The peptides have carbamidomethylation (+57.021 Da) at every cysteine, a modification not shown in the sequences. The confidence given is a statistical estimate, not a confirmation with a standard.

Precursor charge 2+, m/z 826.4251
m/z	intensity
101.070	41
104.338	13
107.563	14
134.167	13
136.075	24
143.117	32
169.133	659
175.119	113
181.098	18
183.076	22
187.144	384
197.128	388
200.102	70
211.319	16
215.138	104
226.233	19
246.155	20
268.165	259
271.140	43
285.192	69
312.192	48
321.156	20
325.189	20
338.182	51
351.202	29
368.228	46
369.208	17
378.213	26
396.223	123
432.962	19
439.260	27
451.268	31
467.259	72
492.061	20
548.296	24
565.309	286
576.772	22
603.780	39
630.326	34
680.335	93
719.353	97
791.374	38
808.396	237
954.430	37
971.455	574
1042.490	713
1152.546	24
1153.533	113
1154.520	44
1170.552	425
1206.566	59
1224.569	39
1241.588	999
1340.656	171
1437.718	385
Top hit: TLPVAQAYQDNLYR
Assignment confidence: 99%
Modified residues: none; Calculated monoisotopic mass: 1650.8366 Da; Precursor error: -0.6 ppm; Matched intensity: 83%; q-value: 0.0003; Observed mass: 1650.836 Da
Peak assignments: 1241.59 y10, 1042.49 y8, 971.46 y7, 1170.55 y9, 197.13 b2-H2O, 1437.72 y12, 187.14 a2, 565.31 y4, 268.17 internal PVA, 808.40 y6, 1340.66 y11, 396.22 internal PVAQ, 175.12 y1, 1153.53 y9-NH3, 215.14 b2, 719.35 y12^2, 680.34 y5, 467.26 internal PVAQA, 200.10 internal AQ, 338.18 y2, 312.19 b3, 271.14 internal AQA, 101.07 Q immonium, 1224.57 y10-NH3, 791.37 y6-NH3, 954.43 y7-NH3, 630.33 internal PVAQAY, 451.27 y3, 1152.55 y9-H2O, 136.08 Y immonium, 576.77 y9-H2O^2, 321.16 y2-NH3

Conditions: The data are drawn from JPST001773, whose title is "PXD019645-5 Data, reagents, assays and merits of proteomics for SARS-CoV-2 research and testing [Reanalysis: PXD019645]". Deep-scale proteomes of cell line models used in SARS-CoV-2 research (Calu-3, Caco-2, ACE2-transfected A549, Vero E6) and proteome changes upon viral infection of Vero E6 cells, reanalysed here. Digestion: trypsin. MS used: Orbitrap Fusion Lumos.